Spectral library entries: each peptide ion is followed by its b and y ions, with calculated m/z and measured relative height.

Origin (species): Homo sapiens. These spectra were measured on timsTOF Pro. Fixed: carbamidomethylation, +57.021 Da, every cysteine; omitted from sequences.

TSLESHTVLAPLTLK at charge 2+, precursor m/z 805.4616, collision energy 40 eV
260.20 / 100.0 = y2
302.17 / 41.9 = b3
361.24 / 29.7 = y3
431.21 / 54.1 = b4
474.33 / 47.3 = y4
571.38 / 87.8 = y5
642.42 / 32.4 = y6
655.30 / 40.6 = b6
755.50 / 64.8 = y7
756.35 / 86.5 = b7
854.57 / 35.1 = y8
855.42 / 62.2 = b8
955.62 / 39.2 = y9
968.50 / 63.5 = b9
1039.54 / 37.8 = b10
1092.68 / 13.5 = y10

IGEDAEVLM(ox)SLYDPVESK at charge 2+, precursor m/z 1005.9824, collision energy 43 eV
234.14 / 34.5 = y2
300.16 / 40.0 = b3
363.19 / 29.7 = y3
415.18 / 40.0 = b4
462.26 / 35.9 = y4
486.22 / 42.1 = b5
559.31 / 100.0 = y5
615.26 / 49.7 = b6
674.34 / 44.1 = y6
714.33 / 31.0 = b7
827.41 / 38.6 = b8
837.40 / 30.3 = y7
950.48 / 35.9 = y8
974.45 / 16.6 = b9
1037.52 / 33.8 = y9
1061.48 / 34.5 = b10
1174.57 / 30.3 = b11
1184.55 / 27.6 = y10
1297.63 / 10.3 = y11
1396.70 / 17.9 = y12
1452.66 / 55.2 = b13
1525.75 / 6.9 = y13

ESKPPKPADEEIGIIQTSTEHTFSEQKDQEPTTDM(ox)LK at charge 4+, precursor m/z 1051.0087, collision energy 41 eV
345.18 / 40.5 = b3
597.27 / 95.5 = y10²⁺
604.79 / 56.2 = b11²⁺
661.32 / 40.5 = y11²⁺
667.38 / 51.7 = b6
689.85 / 33.7 = b13²⁺
746.39 / 65.2 = b14²⁺
802.93 / 28.1 = b15²⁺
821.41 / 23.6 = y7
866.96 / 100.0 = b16²⁺
1025.97 / 98.9 = y17²⁺
1078.51 / 12.4 = y9
1141.02 / 25.9 = y19²⁺
1193.54 / 29.2 = y10
1208.58 / 48.3 = b11
1355.63 / 41.6 = y23²⁺
1376.67 / 32.6 = b25²⁺
1440.70 / 60.7 = b26²⁺

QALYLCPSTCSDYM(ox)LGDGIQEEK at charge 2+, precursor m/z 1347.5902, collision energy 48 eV
405.20 / 47.1 = y3
476.25 / 60.9 = b4
533.26 / 13.8 = y4
589.33 / 12.6 = b5
703.36 / 100.0 = y6
749.37 / 59.8 = b6
818.39 / 13.8 = y7
875.41 / 65.5 = y8

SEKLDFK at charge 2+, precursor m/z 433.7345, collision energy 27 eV
294.18 / 100.0 = y2
345.18 / 58.1 = b3
409.21 / 52.4 = y3
458.26 / 36.3 = b4
522.29 / 66.1 = y4
573.29 / 45.2 = b5
650.39 / 18.5 = y5
720.36 / 34.7 = b6

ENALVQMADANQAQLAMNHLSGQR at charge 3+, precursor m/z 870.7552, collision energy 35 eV
244.09 / 29.1 = b2
315.13 / 100.0 = b3
428.21 / 79.4 = b4
447.23 / 14.6 = y4
527.28 / 35.2 = b5
655.34 / 43.0 = b6
663.34 / 33.3 = y12²⁺
784.39 / 30.9 = y14²⁺
877.42 / 17.0 = y16²⁺
978.46 / 16.4 = y18²⁺
1013.49 / 6.1 = y9
1042.49 / 81.8 = y19²⁺
1043.48 / 56.3 = b10
1092.03 / 52.1 = y20²⁺
1148.57 / 29.7 = y21²⁺
1157.53 / 36.4 = b11
1325.67 / 17.6 = y12

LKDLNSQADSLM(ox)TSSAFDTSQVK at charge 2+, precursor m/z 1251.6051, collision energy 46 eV
470.30 / 69.7 = b4
562.32 / 69.7 = y5
584.34 / 39.4 = b5
677.35 / 100.0 = y6
870.47 / 42.4 = b8
982.48 / 16.7 = y9
985.49 / 78.8 = b9
1185.61 / 78.8 = b11
1317.60 / 66.7 = y12
1332.65 / 30.3 = b12
1433.69 / 45.5 = b13

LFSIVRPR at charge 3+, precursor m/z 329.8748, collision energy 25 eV
264.17 / 42.8 = y4²⁺
272.17 / 49.3 = y2
320.72 / 35.5 = y5²⁺
364.23 / 100.0 = y6²⁺
428.27 / 13.2 = y3
437.77 / 38.2 = y7²⁺
527.34 / 37.5 = y4
640.43 / 30.9 = y5
727.46 / 34.2 = y6

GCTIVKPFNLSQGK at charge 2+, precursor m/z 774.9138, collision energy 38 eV
204.13 / 26.6 = y2
218.06 / 20.8 = b2
319.11 / 14.6 = b3
332.19 / 37.7 = y3
419.22 / 57.1 = y4
432.19 / 27.3 = b4
531.26 / 7.5 = b5
532.31 / 33.4 = y5
646.35 / 17.5 = y6
659.35 / 10.7 = b6
756.41 / 19.2 = b7
793.42 / 11.0 = y7
890.47 / 100.0 = y8
903.48 / 25.7 = b8
1017.52 / 23.0 = b9
1018.57 / 26.3 = y9
1117.64 / 18.8 = y10
1130.60 / 14.0 = b10
1331.77 / 14.6 = y12
1402.71 / 17.9 = b13

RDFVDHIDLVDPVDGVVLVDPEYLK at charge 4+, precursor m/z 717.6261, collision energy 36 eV
385.68 / 22.8 = b6²⁺
499.74 / 100.0 = b8²⁺
518.27 / 31.6 = b4
556.28 / 49.3 = b9²⁺
633.30 / 31.6 = b5
649.36 / 30.2 = y5
663.33 / 89.0 = b11²⁺
711.85 / 36.0 = b12²⁺
761.39 / 16.2 = b13²⁺
764.38 / 40.4 = y6
770.36 / 47.1 = b6
818.90 / 55.9 = b14²⁺
847.41 / 25.0 = b15²⁺
863.45 / 38.2 = y7
883.44 / 16.2 = b7
896.95 / 36.0 = b16²⁺
976.53 / 43.4 = y8
1075.60 / 31.6 = y9
1110.07 / 28.7 = b20²⁺
1111.55 / 19.1 = b9
1223.12 / 66.9 = b22²⁺

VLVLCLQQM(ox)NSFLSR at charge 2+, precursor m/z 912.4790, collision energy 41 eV
213.16 / 45.0 = b2
262.15 / 45.6 = y2
312.23 / 100.0 = b3
375.24 / 52.5 = y3
425.31 / 56.9 = b4
522.30 / 18.8 = y4
585.34 / 42.5 = b5
609.34 / 63.8 = y5
698.43 / 36.9 = b6
723.38 / 41.9 = y6
826.49 / 28.1 = b7
870.41 / 21.3 = y7
954.54 / 7.5 = b8
998.47 / 24.4 = y8
1101.58 / 25.0 = b9
1126.53 / 39.4 = y9
1215.62 / 45.0 = b10
1239.61 / 15.0 = y10
1302.65 / 15.0 = b11
1399.65 / 30.0 = y11
1512.73 / 7.5 = y12
1611.80 / 13.1 = y13

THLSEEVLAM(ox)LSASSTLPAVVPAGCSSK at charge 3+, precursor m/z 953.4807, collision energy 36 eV
239.11 / 85.6 = b2
321.18 / 55.9 = y3
352.20 / 10.2 = b3
439.23 / 9.3 = b4
452.73 / 70.4 = y9²⁺
481.21 / 49.1 = y4
490.76 / 46.6 = b9²⁺
536.78 / 97.5 = y11²⁺
538.23 / 22.0 = y5
564.27 / 71.2 = b10²⁺
593.32 / 72.0 = y12²⁺
609.27 / 23.7 = y6
664.33 / 50.0 = b12²⁺
697.32 / 50.8 = b6
699.85 / 50.0 = b13²⁺
706.32 / 100.0 = y7
743.37 / 50.8 = b14²⁺
786.88 / 55.9 = b15²⁺
796.38 / 39.0 = b7
805.39 / 98.3 = y8
837.41 / 60.2 = b16²⁺
893.95 / 94.1 = b17²⁺
904.46 / 18.6 = y9
909.47 / 21.2 = b8
942.47 / 51.7 = b18²⁺
975.49 / 22.0 = y20²⁺
975.49 / 11.9 = y10
980.50 / 35.6 = b9
1027.53 / 8.5 = b20²⁺
1072.55 / 81.3 = y11
1077.06 / 33.9 = b21²⁺
1127.54 / 8.5 = b10
1185.63 / 57.6 = y12
1240.62 / 21.2 = b11

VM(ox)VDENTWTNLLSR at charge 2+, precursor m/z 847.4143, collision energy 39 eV
247.11 / 33.0 = b2
262.15 / 100.0 = y2
346.18 / 71.1 = b3
375.24 / 55.7 = y3
461.21 / 90.7 = b4
488.32 / 93.8 = y4
590.25 / 62.9 = b5
602.36 / 11.3 = y5
703.41 / 55.7 = y6
704.29 / 30.9 = b6
805.34 / 30.9 = b7
889.49 / 39.2 = y7
990.54 / 52.6 = y8
1104.58 / 10.3 = y9
1206.51 / 66.0 = b10
1233.62 / 55.7 = y10
1319.59 / 11.3 = b11
1348.65 / 69.1 = y11
1432.68 / 25.8 = b12
1447.72 / 48.5 = y12

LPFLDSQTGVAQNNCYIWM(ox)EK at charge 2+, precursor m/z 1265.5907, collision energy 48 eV
358.21 / 64.9 = b3
423.19 / 46.8 = y3
586.32 / 49.3 = b5
609.27 / 46.8 = y4
722.35 / 85.7 = y5
801.41 / 100.0 = b7
885.42 / 75.3 = y6
1045.45 / 29.9 = y7
1058.55 / 35.1 = b10
1628.72 / 62.4 = y13